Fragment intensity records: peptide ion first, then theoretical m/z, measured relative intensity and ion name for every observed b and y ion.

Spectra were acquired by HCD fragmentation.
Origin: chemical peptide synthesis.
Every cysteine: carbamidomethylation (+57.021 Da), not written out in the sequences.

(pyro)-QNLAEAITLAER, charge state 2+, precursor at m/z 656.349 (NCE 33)
175.119 160 y1
226.082 60 b2
304.162 90 y2
339.166 999 b3
375.199 270 y3
410.203 659 b4
488.283 200 y4
539.246 370 b5
589.330 849 y5
610.283 180 b6
702.414 619 y6
723.367 10 b7
773.452 949 y7
824.415 10 b8
902.494 629 y8
973.531 240 y9

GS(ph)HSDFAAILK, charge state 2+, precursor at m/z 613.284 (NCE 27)
147.113 460 y1
260.197 609 y2
373.281 110 y3
444.318 90 y4
501.274 480 y9++
515.355 70 y5
662.424 170 y6
777.451 300 y7
853.288 50 b8
864.483 999 y8
966.372 60 b9

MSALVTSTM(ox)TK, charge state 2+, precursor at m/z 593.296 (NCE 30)
147.113 90 y1
219.080 190 b2
248.160 30 y2
290.117 519 b3
395.196 40 y3
403.201 220 b4
448.742 10 y8++
484.260 40 y9++
496.244 90 y4
502.269 60 b5
527.776 10 y10++
583.276 230 y5
684.323 999 y6
783.392 769 y7
896.476 250 y8
967.513 220 y9
1054.545 180 y10

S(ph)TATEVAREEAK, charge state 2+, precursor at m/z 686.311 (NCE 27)
147.113 440 y1
218.150 999 y2
269.053 90 b2
340.090 140 b3
347.193 130 y3
401.725 30 y7++
466.246 50 y8++
476.235 60 y4
516.770 420 y9++
552.288 599 y10++
602.812 939 y11++
632.336 180 y5
703.373 470 y6
802.442 440 y7
896.387 30 b8
931.484 470 y8
1025.430 60 b9
1032.532 769 y9
1103.569 110 y10
1154.473 370 b10
1225.510 200 b11

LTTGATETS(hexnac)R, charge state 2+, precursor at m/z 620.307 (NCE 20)
215.139 819 b2
316.187 40 b3
373.208 40 b4
444.245 340 b5
465.230 100 y2
513.241 679 y8++
545.293 50 b6
563.765 100 y9++
566.278 190 y3
674.336 30 b7
695.321 220 y4
796.368 689 y5
867.405 170 y6
924.427 559 y7
1025.475 999 y8
1126.522 40 y9

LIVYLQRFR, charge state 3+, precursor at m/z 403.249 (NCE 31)
175.119 70 y1
227.175 50 b2
322.187 30 y2
360.219 40 y5++
441.751 210 y6++
491.285 999 y7++
547.827 290 y8++
606.347 20 y4
719.431 40 y5
882.494 30 y6

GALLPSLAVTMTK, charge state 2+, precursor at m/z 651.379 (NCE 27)
242.150 539 b3
355.234 130 b4
474.265 210 y9++
480.249 30 y4
530.807 70 y10++
579.317 20 y5
650.354 30 y6
763.438 20 y7
850.470 30 y8
947.523 999 y9
1060.607 50 y10

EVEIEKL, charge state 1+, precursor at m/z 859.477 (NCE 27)
229.118 210 b2
260.197 609 y2
358.161 999 b3
389.239 360 y3
471.245 380 b4
502.324 280 y4
600.288 300 b5
631.366 210 y5

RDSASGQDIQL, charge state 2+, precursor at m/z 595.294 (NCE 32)
132.102 50 y1
260.160 100 y2
351.662 30 b7++
409.175 90 b8++
430.204 70 b4
465.717 20 b9++
517.237 120 b5
574.258 50 b6
702.317 110 b7
817.344 999 b8
930.428 270 b9
1058.486 50 b10

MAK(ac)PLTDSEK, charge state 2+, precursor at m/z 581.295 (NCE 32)
147.113 40 y1
203.085 50 b2
363.187 50 y3
373.190 420 b3
395.203 50 y7++
478.214 30 y4
480.256 180 y8++
579.262 80 y5
692.346 50 y6
789.399 999 y7
959.504 100 y8
1030.542 70 y9

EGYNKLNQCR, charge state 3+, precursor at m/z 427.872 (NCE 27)
175.119 120 y1
187.071 20 b2
232.108 30 y3++
289.129 50 y4++
335.150 340 y2
345.671 40 y5++
409.719 649 y6++
463.208 519 y3
466.740 999 y7++
548.272 270 y8++
576.783 290 y9++
577.251 779 y4
690.335 350 y5
818.430 50 y6

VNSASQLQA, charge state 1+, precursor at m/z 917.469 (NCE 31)
214.119 741 b2
218.114 908 y2
301.151 999 b3
331.198 439 y3
372.188 500 b4
587.278 863 b6
700.362 726 b7

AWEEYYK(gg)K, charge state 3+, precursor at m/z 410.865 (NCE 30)
147.113 360 y1
258.124 999 b2
358.192 70 y4++
387.166 170 b3
389.251 899 y2
516.209 120 b4
552.314 669 y3
715.377 509 y4
844.420 230 y5
973.463 110 y6